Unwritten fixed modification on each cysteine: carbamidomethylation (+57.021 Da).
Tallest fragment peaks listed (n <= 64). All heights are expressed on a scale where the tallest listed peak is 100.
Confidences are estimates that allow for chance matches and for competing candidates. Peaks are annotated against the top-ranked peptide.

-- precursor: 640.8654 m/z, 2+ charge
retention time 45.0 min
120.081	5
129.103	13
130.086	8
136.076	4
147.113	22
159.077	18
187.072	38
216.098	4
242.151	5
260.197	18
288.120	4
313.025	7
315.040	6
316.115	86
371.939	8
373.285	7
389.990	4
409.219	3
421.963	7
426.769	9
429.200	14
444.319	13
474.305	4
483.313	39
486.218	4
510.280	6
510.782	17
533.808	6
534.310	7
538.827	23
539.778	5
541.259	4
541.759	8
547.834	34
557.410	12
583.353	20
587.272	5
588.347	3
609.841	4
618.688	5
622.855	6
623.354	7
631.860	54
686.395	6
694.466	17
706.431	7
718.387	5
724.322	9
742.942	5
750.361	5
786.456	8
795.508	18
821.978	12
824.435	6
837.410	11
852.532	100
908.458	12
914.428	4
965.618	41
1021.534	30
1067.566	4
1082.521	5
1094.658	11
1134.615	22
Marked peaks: 147.113 -> y1, 260.197 -> y2, 373.285 -> y3, 444.319 -> y4, 557.410 -> y5, 694.466 -> y6, 795.508 -> y7, 852.532 -> y8, 426.769 -> y8++, 965.618 -> y9, 483.313 -> y9++, 1094.658 -> y10, 547.834 -> y10++, 583.353 -> y11++, 187.072 -> b2, 316.115 -> b3, 429.200 -> b4, 486.218 -> b5, 587.272 -> b6, 724.322 -> b7, 837.410 -> b8, 908.458 -> b9, 1021.534 -> b10, 1134.615 -> b11, 129.103 -> y1-H2O, 130.086 -> y1-NH3, 474.305 -> y9-H2O++, 538.827 -> y10-H2O++, 159.077 -> a2, 288.120 -> a3, 631.860 -> parent-H2O++, 409.219 -> int LGTH
Possible identities:
- DAELGTHIALLK	near certain
Molecular formula: C57H97N15O18
Calculated mass: 1279.7136 Da
Matched intensity: 79%
Organism: Homo sapiens
Precursor neutral mass: 1279.716 Da
Order taken from the database: none

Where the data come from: Sampled organism(s): Homo sapiens. Peptides were fragmented with HCD.